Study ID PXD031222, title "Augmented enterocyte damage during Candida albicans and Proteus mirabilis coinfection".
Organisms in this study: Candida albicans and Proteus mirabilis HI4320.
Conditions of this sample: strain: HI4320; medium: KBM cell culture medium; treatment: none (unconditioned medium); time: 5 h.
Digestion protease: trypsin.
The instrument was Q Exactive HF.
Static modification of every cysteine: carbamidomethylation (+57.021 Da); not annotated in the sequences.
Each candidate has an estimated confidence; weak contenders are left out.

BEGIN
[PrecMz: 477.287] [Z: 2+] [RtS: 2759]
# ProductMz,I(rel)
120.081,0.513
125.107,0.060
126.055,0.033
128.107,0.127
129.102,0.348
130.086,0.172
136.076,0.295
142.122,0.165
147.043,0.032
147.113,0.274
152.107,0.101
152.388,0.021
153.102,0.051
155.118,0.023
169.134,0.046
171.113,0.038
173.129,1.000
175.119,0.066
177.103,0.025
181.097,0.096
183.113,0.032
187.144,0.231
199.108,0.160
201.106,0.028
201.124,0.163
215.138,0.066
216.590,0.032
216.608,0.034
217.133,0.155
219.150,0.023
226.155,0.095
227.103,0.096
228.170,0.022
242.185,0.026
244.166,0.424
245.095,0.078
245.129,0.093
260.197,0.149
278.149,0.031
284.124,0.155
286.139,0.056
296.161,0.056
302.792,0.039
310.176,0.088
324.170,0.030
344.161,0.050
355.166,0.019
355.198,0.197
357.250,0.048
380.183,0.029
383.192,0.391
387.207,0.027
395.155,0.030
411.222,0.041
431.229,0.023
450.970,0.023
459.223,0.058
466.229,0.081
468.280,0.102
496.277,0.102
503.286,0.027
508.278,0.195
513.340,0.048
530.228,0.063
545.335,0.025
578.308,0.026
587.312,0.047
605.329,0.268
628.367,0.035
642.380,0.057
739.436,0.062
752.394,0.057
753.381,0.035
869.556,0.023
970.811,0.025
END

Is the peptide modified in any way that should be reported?
No, there is none to report.

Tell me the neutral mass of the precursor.
Multiplying (m/z − 1.00728) by 2 gives a neutral mass of 952.559 Da.

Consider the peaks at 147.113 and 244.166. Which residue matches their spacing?
Observed difference: 97.053. Matching residue: proline (P). Residue mass: 97.053.

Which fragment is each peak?
147.113 = y1 | 244.166 = y2 | 357.250 = y3 | 513.340 = y5 | 642.380 = y6 | 739.436 = y7 | 215.138 = b2 | 129.102 = y1-H2O | 130.086 = y1-NH3 | 226.155 = y2-H2O | 187.144 = a2 | 468.280 = precursor-H2O^2+

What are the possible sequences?
LTPEGVIPK, probability 99%
Likely co-fragmented peptide: TVFPPTYK (2+, m/z 476.76): 201.124 = b2 | 310.176 = y2 | 411.222 = y3 | 508.278 = y4 | 605.329 = y5 | 752.394 = y6